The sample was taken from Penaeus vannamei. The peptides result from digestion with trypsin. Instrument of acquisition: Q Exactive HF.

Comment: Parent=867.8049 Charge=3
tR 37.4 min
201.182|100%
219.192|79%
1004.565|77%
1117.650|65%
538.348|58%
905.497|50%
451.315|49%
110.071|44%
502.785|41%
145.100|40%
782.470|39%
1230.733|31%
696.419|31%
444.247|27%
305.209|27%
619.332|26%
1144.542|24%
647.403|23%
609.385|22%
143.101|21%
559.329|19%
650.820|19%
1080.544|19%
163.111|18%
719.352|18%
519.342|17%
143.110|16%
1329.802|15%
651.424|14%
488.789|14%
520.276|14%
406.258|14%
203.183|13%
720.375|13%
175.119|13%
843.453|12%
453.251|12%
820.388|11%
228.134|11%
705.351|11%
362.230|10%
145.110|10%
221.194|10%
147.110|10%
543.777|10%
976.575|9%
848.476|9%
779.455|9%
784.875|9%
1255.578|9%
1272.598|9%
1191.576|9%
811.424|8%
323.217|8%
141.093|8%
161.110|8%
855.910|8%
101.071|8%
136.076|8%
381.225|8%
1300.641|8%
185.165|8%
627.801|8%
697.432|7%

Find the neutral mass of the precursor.
A neutral mass of 2600.393 Da follows from (m/z − 1.00728) × 3.

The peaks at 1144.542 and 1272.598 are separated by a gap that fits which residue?
Gap: 128.056 | Match: glutamine (Q) | Residue mass: 128.059

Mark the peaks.
451.315 → y1
538.348 → y2
609.385 → y3
696.419 → y4
843.453 → y5
1144.542 → y8
1272.598 → y9
406.258 → b1
519.342 → b2
647.403 → b3
848.476 → b6
905.497 → b7
1004.565 → b8
1117.650 → b9
1230.733 → b10
1329.802 → b11
779.455 → y5-CH4SO
1080.544 → y8-CH4SO
1255.578 → y9-NH3
627.801 → y9-H2O++
976.575 → a8
101.071 → immonium Q
305.209 → intact tag

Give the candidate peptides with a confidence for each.
[iTRAQ8plex]-TIQGGSGVLLVQGDEM[Oxidation]SASK[iTRAQ8plex]
Reliability: 99%

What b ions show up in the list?
b1, b2, b3, b6, b7, b8, b9, b10 and b11.

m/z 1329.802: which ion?
What appears at m/z 1329.802 is b11, namely the first 11 residues (TIQGGSGVLLV), charge 1+.

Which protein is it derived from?
Copine-3 (C7M84_000855, A0A423TVC8), residues 425 to 444 (not unique: other genes encoding it, 1).

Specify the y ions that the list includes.
y1, y2, y3, y4, y5, y8 and y9.